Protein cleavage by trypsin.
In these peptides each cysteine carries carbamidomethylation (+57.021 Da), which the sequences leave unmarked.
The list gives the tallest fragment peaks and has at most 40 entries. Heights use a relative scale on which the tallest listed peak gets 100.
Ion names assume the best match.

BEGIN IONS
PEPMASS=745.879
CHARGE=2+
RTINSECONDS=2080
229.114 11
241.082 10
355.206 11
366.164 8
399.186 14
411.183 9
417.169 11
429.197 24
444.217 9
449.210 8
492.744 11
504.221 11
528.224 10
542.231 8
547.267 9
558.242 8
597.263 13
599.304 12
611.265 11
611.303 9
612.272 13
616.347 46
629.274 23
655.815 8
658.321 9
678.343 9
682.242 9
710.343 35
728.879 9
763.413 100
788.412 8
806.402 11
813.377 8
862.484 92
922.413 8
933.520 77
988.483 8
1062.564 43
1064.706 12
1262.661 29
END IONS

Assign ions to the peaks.
616.347 (y5), 763.413 (y6 +F), 862.484 (y7 +V), 933.520 (y8 +A), 1062.564 (y9 +E), 229.114 (b2 +EV), 429.197 (b4 +AE), 558.242 (b5 +E), 629.274 (b6 +A), 411.183 (b4-18), 611.265 (b6-18), 710.343 (b7-18)

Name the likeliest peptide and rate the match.
EVAEEAVFPCVLK
Match probability: 0.99
Alternative assignments: none found

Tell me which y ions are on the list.
y5, y6, y7, y8 and y9.

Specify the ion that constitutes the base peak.
That peak, m/z 763.413, is y6: the last 6 residues (FPCVLK), charge 1+.

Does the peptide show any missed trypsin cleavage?
No.